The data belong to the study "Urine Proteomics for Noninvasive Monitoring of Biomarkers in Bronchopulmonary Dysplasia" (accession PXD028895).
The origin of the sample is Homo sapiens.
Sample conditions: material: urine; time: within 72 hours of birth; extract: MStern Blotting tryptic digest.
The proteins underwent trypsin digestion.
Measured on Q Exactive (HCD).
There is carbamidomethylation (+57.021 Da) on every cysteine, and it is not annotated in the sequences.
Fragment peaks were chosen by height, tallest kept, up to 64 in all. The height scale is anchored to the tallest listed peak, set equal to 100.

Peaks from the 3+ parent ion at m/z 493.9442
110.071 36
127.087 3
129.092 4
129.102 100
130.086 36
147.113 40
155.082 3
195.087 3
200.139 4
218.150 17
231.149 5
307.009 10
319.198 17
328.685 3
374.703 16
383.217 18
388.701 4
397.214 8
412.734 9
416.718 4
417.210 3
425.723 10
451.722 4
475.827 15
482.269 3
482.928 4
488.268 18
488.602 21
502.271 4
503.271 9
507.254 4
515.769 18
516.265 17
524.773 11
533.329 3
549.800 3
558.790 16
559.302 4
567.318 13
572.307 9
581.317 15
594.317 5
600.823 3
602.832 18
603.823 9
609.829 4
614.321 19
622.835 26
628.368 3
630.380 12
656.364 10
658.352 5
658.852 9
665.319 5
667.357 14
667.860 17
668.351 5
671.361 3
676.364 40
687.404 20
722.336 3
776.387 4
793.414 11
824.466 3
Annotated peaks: 110.071 imm H; 127.087 int GP-CO; 129.102 y_1-H2O; 130.086 y_1-NH3; 147.113 y_1; 155.082 int GP; 195.087 int HG; 200.139 y_2-H2O; 218.150 y_2; 319.198 y_3; 328.685 b_5++; 388.701 b_6-NH3++; 397.214 b_6++; 412.734 y_8++; 416.718 b_7-H2O++; 417.210 b_7-NH3++; 425.723 b_7++; 488.268 precursor-NH3+++; 488.602 precursor-NH3+++ isotope; 502.271 b_4-NH3; 515.769 b_9-H2O++; 516.265 b_9-NH3++; 524.773 b_9++; 533.329 y_5; 572.307 b_10-H2O++; 581.317 b_10++; 594.317 y_11-NH3++; 602.832 y_11++; 622.835 b_11-H2O++; 628.368 a_5; 630.380 y_6; 656.364 b_5; 658.352 b_12-H2O++; 658.852 b_12-NH3++; 667.357 b_12++; 667.860 y_12-NH3++; 676.364 y_12++; 687.404 y_7; 776.387 b_6-NH3; 793.414 b_6; 824.466 y_8
Interpretation: KFSRHHGPTITAK
Reliability: 99%
Elemental formula: C66H106N22O17; Theoretical neutral mass: 1478.8106 Da; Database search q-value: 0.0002; From protein: Protein AMBP (AMBP, P02760); Position in protein: 137-149; Precursor neutral mass: 1478.811 Da; Order not shown by the fragments: S3-H5